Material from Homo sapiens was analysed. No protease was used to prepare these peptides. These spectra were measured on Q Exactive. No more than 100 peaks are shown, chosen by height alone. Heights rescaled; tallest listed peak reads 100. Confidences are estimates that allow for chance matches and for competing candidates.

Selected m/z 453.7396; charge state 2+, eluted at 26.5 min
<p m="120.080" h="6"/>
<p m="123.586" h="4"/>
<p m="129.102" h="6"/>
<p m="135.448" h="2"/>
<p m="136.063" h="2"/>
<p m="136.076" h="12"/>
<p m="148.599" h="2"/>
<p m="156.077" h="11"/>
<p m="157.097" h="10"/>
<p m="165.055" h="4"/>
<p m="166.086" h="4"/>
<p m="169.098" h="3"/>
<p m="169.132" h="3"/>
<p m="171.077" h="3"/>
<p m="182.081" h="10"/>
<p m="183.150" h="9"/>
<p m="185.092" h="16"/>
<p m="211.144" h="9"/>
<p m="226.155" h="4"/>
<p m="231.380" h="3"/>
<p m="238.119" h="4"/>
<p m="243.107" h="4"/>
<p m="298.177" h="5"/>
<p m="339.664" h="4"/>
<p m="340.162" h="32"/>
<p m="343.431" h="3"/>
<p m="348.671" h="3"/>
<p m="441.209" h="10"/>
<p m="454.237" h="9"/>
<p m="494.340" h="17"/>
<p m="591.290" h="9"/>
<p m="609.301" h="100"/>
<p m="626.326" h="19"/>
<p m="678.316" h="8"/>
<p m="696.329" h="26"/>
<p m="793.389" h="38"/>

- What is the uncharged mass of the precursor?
  Neutral mass: 905.465 Da; formula: (m/z − 1.00728) × 2.

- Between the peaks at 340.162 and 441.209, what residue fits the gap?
  For a gap of 101.047, the match is threonine (T), with residue mass 101.048.

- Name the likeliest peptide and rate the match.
  LPSPATPSH
Conf.: near certain

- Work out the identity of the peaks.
  156.08 y1
157.10 int. PS-28
169.10 int. PA
183.15 a2
185.09 int. PS
211.14 b2
243.11 y2
298.18 b3
339.66 y7-18(2+)
340.16 y3
348.67 y7(2+)
441.21 y4
591.29 y6-18
609.30 y6
678.32 y7-18
696.33 y7
793.39 y8

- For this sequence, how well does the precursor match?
  Expected m/z 453.7376; deviation +4.4 ppm.

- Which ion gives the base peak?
  The ion y6 gives the peak at m/z 609.301; it corresponds to the last 6 residues (PATPSH), charge 1+.

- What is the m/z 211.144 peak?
  m/z 211.144 is identified as b2, representing the first 2 residues (LP), charge 1+.